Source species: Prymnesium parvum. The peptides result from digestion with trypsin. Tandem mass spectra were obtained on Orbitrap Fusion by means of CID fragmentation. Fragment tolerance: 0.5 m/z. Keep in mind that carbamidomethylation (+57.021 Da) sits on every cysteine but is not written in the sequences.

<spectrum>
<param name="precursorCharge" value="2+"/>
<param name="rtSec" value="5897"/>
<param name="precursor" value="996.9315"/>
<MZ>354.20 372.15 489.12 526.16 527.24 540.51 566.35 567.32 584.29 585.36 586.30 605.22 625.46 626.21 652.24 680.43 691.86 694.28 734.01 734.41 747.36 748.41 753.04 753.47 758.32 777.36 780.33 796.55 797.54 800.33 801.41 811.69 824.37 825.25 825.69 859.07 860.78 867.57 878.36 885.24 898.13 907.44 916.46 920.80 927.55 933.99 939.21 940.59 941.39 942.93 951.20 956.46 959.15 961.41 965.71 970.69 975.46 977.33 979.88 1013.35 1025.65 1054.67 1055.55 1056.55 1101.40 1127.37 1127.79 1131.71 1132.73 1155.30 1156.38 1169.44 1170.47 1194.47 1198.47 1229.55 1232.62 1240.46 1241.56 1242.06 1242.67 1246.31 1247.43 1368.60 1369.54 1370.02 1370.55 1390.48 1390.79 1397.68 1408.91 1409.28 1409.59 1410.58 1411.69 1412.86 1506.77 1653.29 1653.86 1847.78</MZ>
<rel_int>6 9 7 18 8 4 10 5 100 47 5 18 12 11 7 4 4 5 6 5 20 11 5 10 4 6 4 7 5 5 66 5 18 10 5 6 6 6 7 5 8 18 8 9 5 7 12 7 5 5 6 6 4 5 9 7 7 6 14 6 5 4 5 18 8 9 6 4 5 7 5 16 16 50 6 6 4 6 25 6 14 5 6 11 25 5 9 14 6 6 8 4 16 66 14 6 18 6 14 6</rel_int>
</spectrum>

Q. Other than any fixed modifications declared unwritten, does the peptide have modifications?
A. Modified: yes (cyclisation to pyroglutamate on the N-terminus).

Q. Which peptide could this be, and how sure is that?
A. [Gln->pyro-Glu]-QLGEDVQADCFYPDGPAK
Estimated probability: 99%
Not ruled out: none

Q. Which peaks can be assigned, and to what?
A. y4-H2O (354.20), y4 (372.15), b5 (526.16), b5 isotope (527.24), y6-H2O (566.35), y6 (584.29), y6 isotope (585.36), b6 (625.46), y13++ (734.41), y7 (747.36), y7 isotope (748.41), b7 (753.47), b8 (824.37), b8 isotope (825.25), y10 (1169.44), b11-NH3 (1229.55), y11 (1240.46), y12 (1368.60), b12 (1409.59)

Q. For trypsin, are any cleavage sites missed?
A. The peptide contains none.

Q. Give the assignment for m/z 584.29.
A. Assignment for m/z 584.29: y6, i.e. the last 6 residues (PDGPAK), charge 1+.

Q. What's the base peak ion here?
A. The ion at m/z 584.29 is y6, corresponding to the last 6 residues (PDGPAK), charge 1+.